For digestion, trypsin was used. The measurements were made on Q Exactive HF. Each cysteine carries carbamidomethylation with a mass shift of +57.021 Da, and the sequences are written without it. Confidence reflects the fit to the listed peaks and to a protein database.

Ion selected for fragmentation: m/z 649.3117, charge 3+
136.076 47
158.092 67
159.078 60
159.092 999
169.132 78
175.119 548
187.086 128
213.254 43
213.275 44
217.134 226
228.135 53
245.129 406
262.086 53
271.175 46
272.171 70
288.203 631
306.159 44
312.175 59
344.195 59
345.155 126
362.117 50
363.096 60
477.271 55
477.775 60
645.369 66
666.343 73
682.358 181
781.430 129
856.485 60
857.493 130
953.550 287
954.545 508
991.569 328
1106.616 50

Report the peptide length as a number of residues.
Number of residues: 16.

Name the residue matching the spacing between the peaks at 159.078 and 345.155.
The observed gap, 186.077, agrees with the residue mass of tryptophan (W), 186.079.

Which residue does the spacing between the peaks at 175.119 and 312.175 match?
Difference 137.056, in line with histidine (H) (residue mass 137.059).

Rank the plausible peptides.
TGWFTCSDPLVEQLHR - 99%

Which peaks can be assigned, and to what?
158.09 -> y1-NH3, 159.08 -> b2, 159.09 -> imm W, 175.12 -> y1, 262.09 -> internal TC, 312.18 -> y2, 345.16 -> b3, 363.10 -> internal CSD, 682.36 -> y5, 781.43 -> y6, 991.57 -> y8, 1106.62 -> y9

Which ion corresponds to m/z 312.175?
At m/z 312.175 the ion is y2, which denotes the last 2 residues (HR), charge 1+.

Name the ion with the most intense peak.
The ion at m/z 159.092 is imm W, corresponding to the immonium ion of tryptophan.

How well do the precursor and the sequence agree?
theoretical_mz=649.3124; error=-1.0 ppm.